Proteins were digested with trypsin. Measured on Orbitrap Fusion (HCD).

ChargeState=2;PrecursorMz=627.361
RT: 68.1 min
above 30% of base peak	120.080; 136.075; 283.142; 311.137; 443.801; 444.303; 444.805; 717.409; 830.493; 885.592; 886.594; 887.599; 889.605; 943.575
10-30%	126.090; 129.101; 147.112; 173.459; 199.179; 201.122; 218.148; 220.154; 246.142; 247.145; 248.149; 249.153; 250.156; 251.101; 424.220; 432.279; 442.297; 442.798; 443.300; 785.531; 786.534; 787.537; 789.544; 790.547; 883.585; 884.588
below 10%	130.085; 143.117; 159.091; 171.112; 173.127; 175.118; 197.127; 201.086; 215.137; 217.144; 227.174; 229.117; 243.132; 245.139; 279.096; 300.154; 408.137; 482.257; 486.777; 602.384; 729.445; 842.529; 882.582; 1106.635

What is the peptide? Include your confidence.
FYIIDAVTLAK, very strong, 99%

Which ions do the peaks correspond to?
- 120.080: immonium F
- 129.101: y1-H2O
- 130.085: y1-NH3
- 136.075: immonium Y
- 147.112: y1
- 201.122: y2-NH3
- 218.148: y2
- 283.142: a2
- 300.154: internal IDA
- 311.137: b2
- 424.220: b3
- 432.279: y4
- 602.384: y6
- 717.409: y7
- 830.493: y8
- 943.575: y9
- 1106.635: y10